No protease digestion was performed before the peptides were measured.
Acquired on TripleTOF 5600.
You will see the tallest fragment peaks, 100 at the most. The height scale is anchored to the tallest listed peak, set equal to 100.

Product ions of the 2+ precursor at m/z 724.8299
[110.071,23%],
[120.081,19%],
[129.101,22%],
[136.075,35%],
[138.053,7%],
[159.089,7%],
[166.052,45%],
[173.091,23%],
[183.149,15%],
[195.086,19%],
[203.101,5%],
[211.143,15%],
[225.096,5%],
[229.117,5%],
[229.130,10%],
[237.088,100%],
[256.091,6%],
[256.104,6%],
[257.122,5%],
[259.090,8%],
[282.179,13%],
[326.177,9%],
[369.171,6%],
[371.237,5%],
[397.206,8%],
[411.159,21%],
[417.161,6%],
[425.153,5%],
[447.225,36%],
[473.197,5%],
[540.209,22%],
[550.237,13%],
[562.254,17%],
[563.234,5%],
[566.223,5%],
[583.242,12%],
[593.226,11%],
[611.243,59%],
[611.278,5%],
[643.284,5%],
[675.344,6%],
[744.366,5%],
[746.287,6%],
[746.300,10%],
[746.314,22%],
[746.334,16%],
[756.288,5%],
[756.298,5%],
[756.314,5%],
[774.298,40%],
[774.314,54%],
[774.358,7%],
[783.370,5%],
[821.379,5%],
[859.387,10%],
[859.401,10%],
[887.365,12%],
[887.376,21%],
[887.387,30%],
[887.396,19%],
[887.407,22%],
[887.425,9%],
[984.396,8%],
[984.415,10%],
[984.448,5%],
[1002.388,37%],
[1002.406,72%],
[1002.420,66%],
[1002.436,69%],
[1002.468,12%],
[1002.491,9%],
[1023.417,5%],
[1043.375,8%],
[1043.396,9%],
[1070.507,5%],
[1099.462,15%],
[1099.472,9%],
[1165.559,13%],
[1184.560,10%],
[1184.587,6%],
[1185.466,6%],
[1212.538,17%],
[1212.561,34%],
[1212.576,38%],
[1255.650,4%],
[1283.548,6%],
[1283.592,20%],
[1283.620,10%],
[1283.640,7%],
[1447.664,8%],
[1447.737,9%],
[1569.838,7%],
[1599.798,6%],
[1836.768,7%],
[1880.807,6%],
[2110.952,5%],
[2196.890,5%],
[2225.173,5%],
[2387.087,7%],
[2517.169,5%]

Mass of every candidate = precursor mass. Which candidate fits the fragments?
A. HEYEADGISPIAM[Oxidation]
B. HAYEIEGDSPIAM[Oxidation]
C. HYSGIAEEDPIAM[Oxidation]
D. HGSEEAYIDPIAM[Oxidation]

Best fit: D

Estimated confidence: high
Annotated peaks: 110.071 = immonium H, 136.075 = immonium Y, 166.052 = y1, 173.091 = y2-CH4SO, 183.149 = PI-CO internal, 195.086 = b2, 211.143 = PI internal, 229.117 = ID internal, 237.088 = y2, 259.090 = EE internal, 282.179 = PIA internal, 397.206 = DPIA internal, 411.159 = b4, 417.161 = SEEA internal, 447.225 = y4, 540.209 = b5, 550.237 = b10++, 562.254 = y5, 583.242 = a6, 593.226 = b6-H2O, 611.243 = b6, 675.344 = y6, 746.314 = a7, 756.298 = b7-H2O, 774.298 = b7, 859.387 = a8, 887.387 = b8, 984.415 = b9-H2O, 1002.420 = b9, 1099.472 = b10, 1184.560 = a11, 1212.561 = b11, 1283.592 = b12